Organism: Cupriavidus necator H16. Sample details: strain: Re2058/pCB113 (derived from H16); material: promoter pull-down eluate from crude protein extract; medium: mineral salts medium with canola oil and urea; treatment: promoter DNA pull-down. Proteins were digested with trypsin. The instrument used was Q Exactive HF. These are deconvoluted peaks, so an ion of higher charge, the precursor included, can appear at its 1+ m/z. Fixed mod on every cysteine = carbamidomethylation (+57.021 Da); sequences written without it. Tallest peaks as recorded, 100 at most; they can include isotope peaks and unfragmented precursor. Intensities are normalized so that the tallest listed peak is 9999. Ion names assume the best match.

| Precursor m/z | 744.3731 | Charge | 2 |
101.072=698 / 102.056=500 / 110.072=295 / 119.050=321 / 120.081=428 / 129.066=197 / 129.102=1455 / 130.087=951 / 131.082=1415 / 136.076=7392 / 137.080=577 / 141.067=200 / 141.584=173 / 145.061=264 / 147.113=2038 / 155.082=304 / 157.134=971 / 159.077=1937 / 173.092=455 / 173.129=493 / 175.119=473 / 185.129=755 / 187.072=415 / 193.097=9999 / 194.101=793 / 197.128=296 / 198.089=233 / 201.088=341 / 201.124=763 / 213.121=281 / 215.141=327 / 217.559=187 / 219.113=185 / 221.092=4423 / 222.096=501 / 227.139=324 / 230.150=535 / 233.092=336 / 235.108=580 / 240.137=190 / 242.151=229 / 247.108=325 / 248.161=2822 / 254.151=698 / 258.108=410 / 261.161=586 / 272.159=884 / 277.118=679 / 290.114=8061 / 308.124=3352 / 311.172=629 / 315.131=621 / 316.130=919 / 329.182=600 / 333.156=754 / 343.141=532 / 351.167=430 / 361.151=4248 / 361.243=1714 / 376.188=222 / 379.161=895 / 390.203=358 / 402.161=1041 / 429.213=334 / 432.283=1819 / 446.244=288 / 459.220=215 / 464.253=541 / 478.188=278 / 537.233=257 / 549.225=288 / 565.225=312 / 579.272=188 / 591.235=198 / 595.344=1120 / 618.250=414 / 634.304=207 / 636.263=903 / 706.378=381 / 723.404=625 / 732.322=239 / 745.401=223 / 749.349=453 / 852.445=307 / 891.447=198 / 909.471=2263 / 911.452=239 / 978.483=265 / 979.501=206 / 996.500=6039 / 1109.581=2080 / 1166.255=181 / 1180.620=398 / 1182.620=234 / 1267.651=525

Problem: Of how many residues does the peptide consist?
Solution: Residues: 14.

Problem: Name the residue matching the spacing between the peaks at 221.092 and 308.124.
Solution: They sit 87.032 apart, and that matches serine (S) (residue mass 87.032).

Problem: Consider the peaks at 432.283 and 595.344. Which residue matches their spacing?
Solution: Difference 163.061, in line with tyrosine (Y) (residue mass 163.063).

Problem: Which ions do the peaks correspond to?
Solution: 147.11 -> y1 +K, 248.16 -> y2 +T, 361.24 -> y3 +L, 432.28 -> y4 +A, 595.34 -> y5 +Y, 723.40 -> y6 +Q, 852.45 -> y7 +E, 909.47 -> y8 +G, 996.50 -> y9 +S, 1109.58 -> y10 +L, 1180.62 -> y11 +A, 1267.65 -> y12 +S, 221.09 -> b2 +GY, 308.12 -> b3 +S, 379.16 -> b4 +A, 579.27 -> b6 +LS, 129.10 -> y1-H2O, 130.09 -> y1-NH3, 230.15 -> y2-H2O, 706.38 -> y6-NH3, 978.48 -> y9-H2O, 290.11 -> b3-H2O, 361.15 -> b4-H2O, 193.10 -> a2, 351.17 -> a4, 131.08 -> internal-SA-CO, 141.07 -> internal-SA-H2O, 145.06 -> internal-SG, 157.13 -> internal-AL-CO, 159.08 -> internal-SA, 173.13 -> internal-LS-CO, 185.13 -> internal-AL, 187.07 -> internal-GE, 197.13 -> internal-LT-H2O, 201.12 -> internal-LS, 215.14 -> internal-LT, 235.11 -> internal-YA, 254.15 -> internal-SAL-H2O, 258.11 -> internal-EQ, 272.16 -> internal-SAL, 315.13 -> internal-GEQ, 329.18 -> internal-ALSG, 402.16 -> internal-SGEQ, 101.07 -> imm. Q, 102.06 -> imm. E, 136.08 -> imm. Y, 137.08 -> imm. Y isotope, 194.10 -> a2 isotope, 222.10 -> b2 isotope

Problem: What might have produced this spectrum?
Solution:
* GYSALSGEQYALTK (prob. 0.99)

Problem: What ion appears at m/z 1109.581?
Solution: The peak at m/z 1109.581 is y10: the last 10 residues (LSGEQYALTK), charge 1+.

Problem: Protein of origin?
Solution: Hypothetical membrane associated protein (H16_B2390, Q0JYK2), residues 29 to 42.

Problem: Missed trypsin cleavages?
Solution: None present.